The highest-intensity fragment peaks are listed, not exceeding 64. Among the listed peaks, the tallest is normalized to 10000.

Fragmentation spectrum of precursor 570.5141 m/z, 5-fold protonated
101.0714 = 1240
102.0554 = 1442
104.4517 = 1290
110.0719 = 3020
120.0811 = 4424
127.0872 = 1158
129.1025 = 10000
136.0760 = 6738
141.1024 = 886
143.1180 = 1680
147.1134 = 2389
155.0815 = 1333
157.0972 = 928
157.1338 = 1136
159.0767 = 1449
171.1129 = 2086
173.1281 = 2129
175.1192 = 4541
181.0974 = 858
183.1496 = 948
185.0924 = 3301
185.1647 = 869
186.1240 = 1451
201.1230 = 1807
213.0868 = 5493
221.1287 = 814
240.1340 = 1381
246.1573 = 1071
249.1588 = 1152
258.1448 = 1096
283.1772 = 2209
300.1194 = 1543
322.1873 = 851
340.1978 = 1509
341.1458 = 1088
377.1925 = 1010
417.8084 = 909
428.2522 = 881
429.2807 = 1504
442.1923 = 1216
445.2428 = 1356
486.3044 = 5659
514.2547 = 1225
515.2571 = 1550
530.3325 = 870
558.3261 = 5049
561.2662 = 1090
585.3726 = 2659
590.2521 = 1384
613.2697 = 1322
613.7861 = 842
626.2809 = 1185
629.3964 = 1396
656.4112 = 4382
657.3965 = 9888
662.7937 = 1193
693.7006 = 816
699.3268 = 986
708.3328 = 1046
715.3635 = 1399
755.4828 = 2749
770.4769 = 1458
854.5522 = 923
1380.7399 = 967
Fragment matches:
- 101.0714: imm(Q)
- 102.0554: imm(E)
- 129.1025: y(1)-H2O
- 147.1134: y(1)
- 240.1340: SGI-H2O internal
- 258.1448: SGI internal
- 283.1772: b(3)-H2O
- 300.1194: PDS internal
- 340.1978: GPGK internal
- 341.1458: PDQ internal
- 429.2807: y(4)
- 442.1923: PDSAA internal
- 445.2428: b(5)
- 486.3044: y(5)
- 530.3325: a(6)
- 558.3261: b(6)
- 585.3726: y(6)
- 626.2809: PDQGEV internal
- 629.3964: a(7)
- 656.4112: y(7)
- 657.3965: b(7)
- 693.7006: y(21)+++
- 755.4828: y(8)
- 770.4769: b(8)
- 854.5522: y(9)
- 1380.7399: y(14)
Proposed peptide: KTASGIVIPDSAAEKPDQGEVVAVGPGKK
Assignment confidence: probable
Also possible: n/a
Precursor mass error: -0.0 ppm | Backbone bonds with an ion: 12 of 28 | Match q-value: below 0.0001 | Protein match: Co-chaperonin GroES (groES, P0A340) | Position in protein: 20-48 | Organism: Bordetella bronchiseptica

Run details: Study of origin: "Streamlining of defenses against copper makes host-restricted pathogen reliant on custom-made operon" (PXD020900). Sample: Bordetella bronchiseptica. The study examines how Bordetella species cope with copper excess. Bacteria grown in Stainer-Scholte medium with or without 2 mM CuSO4 were analysed by shotgun proteomics of soluble and insoluble fractions to find copper-induced proteins. Proteins were subjected to digestion with trypsin. Acquisition was done on Q Exactive.